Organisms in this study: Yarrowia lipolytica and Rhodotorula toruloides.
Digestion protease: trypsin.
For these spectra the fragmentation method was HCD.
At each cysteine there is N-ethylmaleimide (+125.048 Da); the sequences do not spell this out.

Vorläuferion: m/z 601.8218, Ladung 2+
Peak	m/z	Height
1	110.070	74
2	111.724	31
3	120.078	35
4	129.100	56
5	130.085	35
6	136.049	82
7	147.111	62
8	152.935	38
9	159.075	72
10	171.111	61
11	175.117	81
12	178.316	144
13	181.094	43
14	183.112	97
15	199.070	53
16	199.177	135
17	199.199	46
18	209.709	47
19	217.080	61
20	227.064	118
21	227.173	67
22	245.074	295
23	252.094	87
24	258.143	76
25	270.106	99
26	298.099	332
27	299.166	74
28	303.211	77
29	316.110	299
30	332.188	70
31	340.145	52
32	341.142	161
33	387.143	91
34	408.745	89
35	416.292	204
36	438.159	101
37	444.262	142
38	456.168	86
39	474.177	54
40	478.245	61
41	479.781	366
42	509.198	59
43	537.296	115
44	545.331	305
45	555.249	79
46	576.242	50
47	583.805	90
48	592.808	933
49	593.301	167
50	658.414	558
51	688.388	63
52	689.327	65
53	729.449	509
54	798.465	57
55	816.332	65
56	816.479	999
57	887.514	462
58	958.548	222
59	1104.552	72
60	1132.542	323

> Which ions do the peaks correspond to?
147.111 -> y1, 303.211 -> y2, 416.292 -> y3, 545.331 -> y4, 658.414 -> y5, 729.449 -> y6, 816.479 -> y7, 408.745 -> y7++, 887.514 -> y8, 444.262 -> y8++, 958.548 -> y9, 479.781 -> y9++, 537.296 -> y10++, 245.074 -> b2, 316.110 -> b3, 387.143 -> b4, 474.177 -> b5, 129.100 -> y1-H2O, 130.085 -> y1-NH3, 798.465 -> y7-H2O, 227.064 -> b2-H2O, 298.099 -> b3-H2O, 456.168 -> b5-H2O, 217.080 -> a2, 592.808 -> p-H2O++, 593.301 -> p-NH3++, 159.075 -> internal-AS

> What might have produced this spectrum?
EDAASALEIRK (firm, 99%)

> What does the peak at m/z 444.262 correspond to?
m/z 444.262 is identified as y8++, representing the last 8 residues (ASALEIRK), charge 2+.

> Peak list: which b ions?
b2, b3, b4 and b5.

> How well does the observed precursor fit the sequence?
The error is -1.0 ppm relative to the theoretical m/z of 601.8224.

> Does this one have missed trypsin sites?
1: after R10.